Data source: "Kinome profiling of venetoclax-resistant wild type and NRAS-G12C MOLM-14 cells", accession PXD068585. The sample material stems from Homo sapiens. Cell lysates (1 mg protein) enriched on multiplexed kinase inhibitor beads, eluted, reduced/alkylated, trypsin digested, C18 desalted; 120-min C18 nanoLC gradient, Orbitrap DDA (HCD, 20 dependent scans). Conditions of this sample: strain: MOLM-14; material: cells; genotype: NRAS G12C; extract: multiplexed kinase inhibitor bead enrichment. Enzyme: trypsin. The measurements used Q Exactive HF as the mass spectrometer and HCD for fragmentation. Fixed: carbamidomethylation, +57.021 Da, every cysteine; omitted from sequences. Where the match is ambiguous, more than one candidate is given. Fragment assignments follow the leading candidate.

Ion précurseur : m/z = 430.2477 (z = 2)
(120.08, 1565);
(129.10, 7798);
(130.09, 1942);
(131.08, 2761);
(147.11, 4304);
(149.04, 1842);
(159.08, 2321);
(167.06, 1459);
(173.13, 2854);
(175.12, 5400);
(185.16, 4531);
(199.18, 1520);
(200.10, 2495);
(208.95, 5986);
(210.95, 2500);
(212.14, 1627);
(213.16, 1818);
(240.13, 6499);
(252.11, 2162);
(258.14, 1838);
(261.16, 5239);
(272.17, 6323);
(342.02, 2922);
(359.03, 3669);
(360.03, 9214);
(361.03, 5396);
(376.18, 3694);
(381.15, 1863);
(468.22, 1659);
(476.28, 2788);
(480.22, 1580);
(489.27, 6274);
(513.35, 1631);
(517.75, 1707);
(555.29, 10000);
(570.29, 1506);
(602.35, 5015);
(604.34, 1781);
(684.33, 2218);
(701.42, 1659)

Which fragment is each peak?
y1: 147.11
y2: 261.16
y3: 376.18
y4: 489.27
y5: 602.35
y6: 701.42
b2: 159.08
b3: 258.14
y1-H2O: 129.10
y1-NH3: 130.09
b3-H2O: 240.13
a2: 131.08

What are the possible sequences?
GTVIIDNK
Probability correct: 99%
Could also be: nothing close

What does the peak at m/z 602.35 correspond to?
That's y5 at m/z 602.35, in other words the last 5 residues (IIDNK), charge 1+.